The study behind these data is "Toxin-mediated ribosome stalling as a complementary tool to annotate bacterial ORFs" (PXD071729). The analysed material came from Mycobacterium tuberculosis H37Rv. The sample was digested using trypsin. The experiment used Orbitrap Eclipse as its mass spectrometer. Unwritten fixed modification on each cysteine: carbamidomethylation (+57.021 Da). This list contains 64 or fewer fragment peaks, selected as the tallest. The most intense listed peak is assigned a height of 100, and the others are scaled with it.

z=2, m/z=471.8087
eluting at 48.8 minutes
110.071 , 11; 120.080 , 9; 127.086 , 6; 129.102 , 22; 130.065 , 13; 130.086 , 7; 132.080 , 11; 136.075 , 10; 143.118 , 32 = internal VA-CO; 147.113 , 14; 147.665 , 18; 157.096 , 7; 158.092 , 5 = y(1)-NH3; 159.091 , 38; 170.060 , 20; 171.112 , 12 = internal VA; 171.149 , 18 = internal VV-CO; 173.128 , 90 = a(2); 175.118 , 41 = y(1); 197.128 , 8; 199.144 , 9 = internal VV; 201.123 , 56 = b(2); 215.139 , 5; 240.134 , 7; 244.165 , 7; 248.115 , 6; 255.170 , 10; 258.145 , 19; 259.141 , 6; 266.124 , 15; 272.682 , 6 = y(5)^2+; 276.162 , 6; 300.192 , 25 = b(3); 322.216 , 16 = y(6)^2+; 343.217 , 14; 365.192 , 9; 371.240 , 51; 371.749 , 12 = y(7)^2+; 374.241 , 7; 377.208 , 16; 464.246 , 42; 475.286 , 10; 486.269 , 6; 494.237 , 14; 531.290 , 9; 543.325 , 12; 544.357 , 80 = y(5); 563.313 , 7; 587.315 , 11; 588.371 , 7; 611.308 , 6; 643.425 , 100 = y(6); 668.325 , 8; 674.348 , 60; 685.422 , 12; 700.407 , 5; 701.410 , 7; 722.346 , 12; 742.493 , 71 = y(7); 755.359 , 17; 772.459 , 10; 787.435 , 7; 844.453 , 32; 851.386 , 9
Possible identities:
- SLVVAGIKR (0.99)
Modifications: none
Explained intensity: 46%
Species: Mycobacterium tuberculosis
Further peaks fit a co-eluting peptide: GAHVELDEVSTTR/3 at m/z 471.90, with 266.124 (b(3)), 365.192 (b(4)), 464.246 (y(4)), 494.237 (b(5)), 563.313 (y(5)), 722.346 (b(7)), 851.386 (b(8))